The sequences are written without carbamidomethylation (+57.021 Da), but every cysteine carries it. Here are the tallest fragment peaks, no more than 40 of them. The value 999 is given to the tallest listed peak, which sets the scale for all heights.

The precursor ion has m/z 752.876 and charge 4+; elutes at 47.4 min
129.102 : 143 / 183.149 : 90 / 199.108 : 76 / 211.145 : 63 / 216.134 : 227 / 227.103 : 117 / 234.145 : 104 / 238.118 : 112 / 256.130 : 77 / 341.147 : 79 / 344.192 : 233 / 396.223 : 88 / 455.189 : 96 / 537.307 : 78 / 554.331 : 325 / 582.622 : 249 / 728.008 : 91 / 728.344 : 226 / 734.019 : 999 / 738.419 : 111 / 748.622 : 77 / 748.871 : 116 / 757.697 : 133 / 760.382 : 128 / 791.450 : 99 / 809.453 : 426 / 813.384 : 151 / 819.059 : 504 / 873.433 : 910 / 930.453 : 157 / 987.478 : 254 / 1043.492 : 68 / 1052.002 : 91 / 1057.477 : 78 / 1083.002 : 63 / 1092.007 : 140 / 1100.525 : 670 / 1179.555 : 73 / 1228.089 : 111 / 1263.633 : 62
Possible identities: {"SKQPLPSAPENNPEEELASKQKNEESK": "fairly confident, 90%"}
Formula: C126H206N36O49 | Precursor neutral mass: 3007.475 Da
Peak labels: {"734.019": "y19 3+", "873.433": "y15 2+", "1100.525": "y19 2+", "819.059": "y22 3+", "809.453": "b8", "554.331": "b5", "987.478": "y17 2+", "582.622": "y15 3+", "344.192": "b3", "216.134": "b2", "930.453": "y16 2+", "129.102": "y1-H2O", "1092.007": "y19-NH3 2+", "757.697": "y20 3+", "760.382": "y13 2+", "227.103": "PE internal", "748.871": "parent-NH3 4+ isotope", "238.118": "PSA-H2O internal", "738.419": "b7", "1228.089": "y22 2+", "234.145": "y2", "791.450": "b8-H2O", "455.189": "PENN internal", "1052.002": "y18 2+", "183.149": "PL-CO internal", "396.223": "b8-H2O 2+", "341.147": "PEN internal", "537.307": "b5-NH3", "748.622": "parent-NH3 4+", "256.130": "PSA internal", "199.108": "b2-NH3", "1179.555": "y21 2+", "1043.492": "y18-NH3 2+", "211.145": "PL internal", "1263.633": "b12"}

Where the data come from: The sample under study is from Homo sapiens. Conditions of this sample: material: cultured breast cancer cells. Proteins were subjected to digestion with trypsin. Note that fragmentation was by HCD.